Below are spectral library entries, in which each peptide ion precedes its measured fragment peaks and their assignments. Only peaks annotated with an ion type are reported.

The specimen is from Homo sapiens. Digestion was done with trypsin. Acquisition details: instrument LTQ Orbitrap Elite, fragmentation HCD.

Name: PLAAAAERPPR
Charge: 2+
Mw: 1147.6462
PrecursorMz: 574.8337
data:
- [102.06, 49, "imm E"]
- [112.09, 86, "imm R-NH3"]
- [115.09, 55, "internal-AA-CO"]
- [143.08, 50, "internal-AA"]
- [157.11, 58, "y1-H2O"]
- [158.09, 97, "y1-NH3"]
- [175.12, 471, "y1"]
- [183.15, 999, "a2"]
- [211.15, 563, "b2"]
- [282.18, 409, "b3"]
- [352.20, 147, "y3-NH3"]
- [353.22, 171, "b4"]
- [369.23, 318, "y3"]
- [424.26, 66, "b5"]
- [469.76, 164, "y9²⁺"]
- [508.30, 71, "y4-NH3"]
- [526.31, 170, "y10²⁺"]
- [566.32, 70, "parent-NH3²⁺"]
- [637.35, 60, "y5-NH3"]
- [708.38, 158, "y6-NH3"]
- [725.41, 79, "y6"]
- [779.42, 141, "y7-NH3"]
- [780.43, 148, "b8"]
- [796.45, 123, "y7"]
- [850.46, 168, "y8-NH3"]
- [867.49, 147, "y8"]
- [921.50, 396, "y9-NH3"]
- [938.52, 299, "y9"]
- [1034.58, 146, "y10-NH3"]
- [1051.61, 89, "y10"]
Confidence: 99%

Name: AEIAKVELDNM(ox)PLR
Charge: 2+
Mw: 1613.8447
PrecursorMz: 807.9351
data:
- [102.06, 91, "imm E"]
- [173.09, 361, "a2"]
- [175.12, 408, "y1"]
- [201.09, 999, "b2"]
- [286.18, 73, "a3"]
- [313.23, 73, "internal-IAK"]
- [314.17, 551, "b3"]
- [368.23, 186, "y3-NH3"]
- [385.21, 193, "b4"]
- [385.26, 226, "y3"]
- [582.34, 455, "y5-CH4SO"]
- [594.37, 82, "b6-H2O"]
- [612.37, 158, "b6"]
- [646.34, 147, "y5"]
- [697.37, 178, "y6-CH4SO"]
- [810.45, 307, "y7-CH4SO"]
- [874.46, 100, "y7"]
- [939.49, 699, "y8-CH4SO"]
- [1003.49, 212, "y8"]
- [1038.56, 897, "y9-CH4SO"]
- [1102.56, 178, "y9"]
- [1166.66, 395, "y10-CH4SO"]
- [1230.67, 73, "y10"]
- [1237.70, 344, "y11-CH4SO"]
Confidence: 99%

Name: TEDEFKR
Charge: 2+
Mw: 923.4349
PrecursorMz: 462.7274
data:
- [102.06, 186, "imm E"]
- [112.09, 47, "imm R-NH3"]
- [120.08, 199, "imm F"]
- [158.09, 72, "y1-NH3"]
- [175.12, 693, "y1"]
- [203.10, 999, "a2"]
- [213.09, 52, "b2-H2O"]
- [217.08, 59, "internal-ED-CO"]
- [227.07, 52, "internal-ED-H2O"]
- [231.10, 238, "b2"]
- [245.08, 133, "internal-ED"]
- [276.17, 87, "internal-FK"]
- [281.16, 99, "y4-H2O²⁺"]
- [286.19, 114, "y2-NH3"]
- [303.22, 142, "y2"]
- [328.12, 41, "b3-H2O"]
- [346.13, 68, "b3"]
- [347.68, 54, "y5²⁺"]
- [403.20, 152, "y6-H2O²⁺"]
- [412.20, 29, "y6²⁺"]
- [433.26, 82, "y3-NH3"]
- [450.28, 373, "y3"]
- [561.32, 82, "y4-H2O"]
- [579.33, 439, "y4"]
- [676.34, 38, "y5-H2O"]
- [677.33, 108, "y5-NH3"]
- [694.36, 913, "y5"]
- [805.39, 81, "y6-H2O"]
- [823.40, 224, "y6"]
Confidence: 99%

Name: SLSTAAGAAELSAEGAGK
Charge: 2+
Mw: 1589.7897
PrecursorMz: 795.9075
data:
- [129.10, 130, "y1-H2O"]
- [143.08, 85, "internal-AA"]
- [147.11, 86, "y1"]
- [155.08, 68, "internal-TA-H2O"]
- [161.09, 61, "internal-ST-CO"]
- [171.08, 271, "internal-ST-H2O"]
- [173.09, 131, "internal-TA"]
- [173.13, 999, "a2"]
- [186.12, 66, "y2-H2O"]
- [189.09, 86, "internal-ST"]
- [200.10, 128, "internal-AAG"]
- [201.09, 126, "internal-AE"]
- [201.12, 605, "b2"]
- [204.14, 257, "y2"]
- [242.11, 366, "internal-STA-H2O"]
- [258.11, 76, "internal-AEG"]
- [260.13, 114, "internal-STA"]
- [270.15, 249, "b3-H2O"]
- [271.14, 102, "internal-AAGA"]
- [275.17, 125, "y3"]
- [288.16, 119, "b3"]
- [314.17, 92, "internal-AEL"]
- [329.15, 177, "internal-GAAE"]
- [331.16, 57, "internal-STAA"]
- [332.19, 516, "y4"]
- [371.19, 169, "b4-H2O"]
- [442.23, 146, "b5-H2O"]
- [443.23, 158, "y5-H2O"]
- [461.24, 313, "y5"]
- [513.27, 67, "b6-H2O"]
- [532.27, 264, "y6"]
- [601.30, 68, "y7-H2O"]
- [619.31, 389, "y7"]
- [732.39, 211, "y8"]
- [861.44, 130, "y9"]
- [932.47, 189, "y10"]
- [1003.51, 78, "y11"]
- [1060.53, 259, "y12"]
- [1131.57, 161, "y13"]
Confidence: 99%